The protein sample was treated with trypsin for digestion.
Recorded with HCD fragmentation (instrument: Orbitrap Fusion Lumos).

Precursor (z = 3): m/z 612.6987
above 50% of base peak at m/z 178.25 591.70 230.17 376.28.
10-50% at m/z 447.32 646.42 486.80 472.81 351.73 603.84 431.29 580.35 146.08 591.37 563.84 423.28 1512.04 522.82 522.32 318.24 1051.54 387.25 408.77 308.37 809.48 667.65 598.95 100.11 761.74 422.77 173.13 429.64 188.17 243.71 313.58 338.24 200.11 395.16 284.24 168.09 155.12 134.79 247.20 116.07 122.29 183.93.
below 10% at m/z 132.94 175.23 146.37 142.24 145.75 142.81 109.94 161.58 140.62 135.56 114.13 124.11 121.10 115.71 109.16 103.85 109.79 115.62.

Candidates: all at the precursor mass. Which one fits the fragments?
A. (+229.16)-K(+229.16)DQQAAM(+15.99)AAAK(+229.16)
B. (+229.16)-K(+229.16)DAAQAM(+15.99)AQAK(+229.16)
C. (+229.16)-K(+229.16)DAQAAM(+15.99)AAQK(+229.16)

B - (+229.16)-K(+229.16)DAAQAM(+15.99)AQAK(+229.16). The matched b and y ions number 3 for A, 8 for B and 6 for C.

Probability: 99%
Annotated peaks: tag ion = 230.17, b_2++ = 351.73, y_1 = 376.28, b_3++ = 387.25, b_4++ = 422.77, y_2 = 447.32, b_5++ = 486.80, b_6++ = 522.32, b_6++ iso1 = 522.82, precursor-CH4SO+++ = 591.37, y_4 = 646.42